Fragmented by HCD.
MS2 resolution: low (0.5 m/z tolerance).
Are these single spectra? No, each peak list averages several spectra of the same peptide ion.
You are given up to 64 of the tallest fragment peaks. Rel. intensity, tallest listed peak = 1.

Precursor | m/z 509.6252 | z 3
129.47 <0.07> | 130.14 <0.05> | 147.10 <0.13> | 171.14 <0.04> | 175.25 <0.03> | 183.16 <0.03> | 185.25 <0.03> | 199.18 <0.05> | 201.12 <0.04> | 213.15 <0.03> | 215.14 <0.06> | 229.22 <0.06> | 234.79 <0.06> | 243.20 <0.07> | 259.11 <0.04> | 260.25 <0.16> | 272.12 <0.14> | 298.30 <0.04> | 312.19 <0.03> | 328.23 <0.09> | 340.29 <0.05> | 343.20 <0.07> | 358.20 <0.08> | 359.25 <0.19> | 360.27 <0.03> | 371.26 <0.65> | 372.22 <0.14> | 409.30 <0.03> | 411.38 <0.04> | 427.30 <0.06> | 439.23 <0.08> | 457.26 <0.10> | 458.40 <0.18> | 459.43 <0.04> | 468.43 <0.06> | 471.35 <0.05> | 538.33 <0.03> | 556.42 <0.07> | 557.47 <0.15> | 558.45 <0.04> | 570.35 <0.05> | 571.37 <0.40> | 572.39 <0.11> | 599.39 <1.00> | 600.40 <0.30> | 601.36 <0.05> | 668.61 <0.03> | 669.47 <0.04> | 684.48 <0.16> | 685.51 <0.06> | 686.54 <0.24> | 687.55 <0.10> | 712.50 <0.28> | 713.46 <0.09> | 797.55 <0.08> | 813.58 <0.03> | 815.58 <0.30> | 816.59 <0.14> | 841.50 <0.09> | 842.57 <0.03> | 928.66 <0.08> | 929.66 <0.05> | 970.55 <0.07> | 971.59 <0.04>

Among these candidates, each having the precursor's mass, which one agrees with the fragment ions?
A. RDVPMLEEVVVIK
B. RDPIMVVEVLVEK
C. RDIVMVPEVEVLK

Choice A, RDVPMLEEVVVIK. Matched b and y ions per candidate: 19 for A, 6 for B and 10 for C.

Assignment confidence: confident
What each peak is: 130.14 -> y1-NH3, 147.10 -> y1, 234.79 -> b4^2, 243.20 -> y2-NH3, 260.25 -> y2, 272.12 -> b2, 359.25 -> y3, 360.27 -> y3 13C, 371.26 -> b3, 372.22 -> b3 13C, 458.40 -> y4, 459.43 -> y4 13C, 468.43 -> b4, 557.47 -> y5, 558.45 -> y5 13C, 571.37 -> a5, 599.39 -> b5, 600.40 -> b5 13C, 669.47 -> y6-NH3, 684.48 -> a6, 686.54 -> y6, 687.55 -> y6 13C, 712.50 -> b6, 713.46 -> b6 13C, 797.55 -> y7-H2O, 815.58 -> y7, 816.59 -> y7 13C, 841.50 -> b7, 842.57 -> b7 13C, 928.66 -> y8, 929.66 -> y8 13C, 970.55 -> b8, 971.59 -> b8 13C